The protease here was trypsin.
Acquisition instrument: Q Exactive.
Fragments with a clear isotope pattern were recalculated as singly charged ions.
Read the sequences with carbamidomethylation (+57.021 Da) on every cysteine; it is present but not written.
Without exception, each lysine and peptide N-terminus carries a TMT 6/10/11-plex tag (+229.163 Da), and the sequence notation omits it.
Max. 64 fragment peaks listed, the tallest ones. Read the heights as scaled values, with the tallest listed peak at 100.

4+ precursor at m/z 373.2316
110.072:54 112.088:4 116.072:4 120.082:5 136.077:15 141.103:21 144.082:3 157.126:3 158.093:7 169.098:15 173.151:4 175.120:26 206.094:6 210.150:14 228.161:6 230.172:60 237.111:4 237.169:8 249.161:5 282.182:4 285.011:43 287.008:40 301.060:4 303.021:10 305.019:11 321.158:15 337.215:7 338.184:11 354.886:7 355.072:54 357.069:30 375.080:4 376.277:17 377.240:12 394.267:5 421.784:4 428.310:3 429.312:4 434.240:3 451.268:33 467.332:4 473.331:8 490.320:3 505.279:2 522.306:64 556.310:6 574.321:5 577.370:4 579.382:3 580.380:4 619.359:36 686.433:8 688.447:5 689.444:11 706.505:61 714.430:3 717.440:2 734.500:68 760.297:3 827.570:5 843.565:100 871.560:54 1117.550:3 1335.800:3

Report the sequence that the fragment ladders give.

The precursor's neutral mass is 1488.897 Da, given m/z 373.2316 and charge 4+.

y ions: C-terminus first, starting mass water plus a proton (19.018):
y1 175.120: +156.102 = R
y2 338.184: +163.064 = Y
y3 451.268: +113.084 = L/I
y4 522.306: +71.038 = A
y5 619.359: +97.053 = P
Gap from the last y ion to MH+: 870.55 = unidentified residues

We read the b series from the N-terminus, starting from a proton (1.007):
b1 377.240: +376.233 = F with the terminal +229.16
b2 734.500: +357.260 = K(+229.16)
b3 871.560: +137.060 = H

Spectrum assigned to FKHPALYR (calc. 1488.897 Da). The steps do not tell L from I, so the letters chosen there are not shown by the ladders.

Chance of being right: 99%
Identified fragments: a3 = 843.57 | b2 = 734.50 | y4 = 522.31 | a2 = 706.51 | intact tag = 230.17 | H immonium = 110.07 | b3 = 871.56 | y5 = 619.36 | y3 = 451.27 | y1 = 175.12 | internal PA-CO = 141.10 | internal PA = 169.10 | Y immonium = 136.08 | y2-NH3 = 321.16 | b1 = 377.24 | y2 = 338.18 | y1-NH3 = 158.09 | F immonium = 120.08 | internal PAL = 282.18 | R-NH3 immonium = 112.09 | y3-NH3 = 434.24 | y4-NH3 = 505.28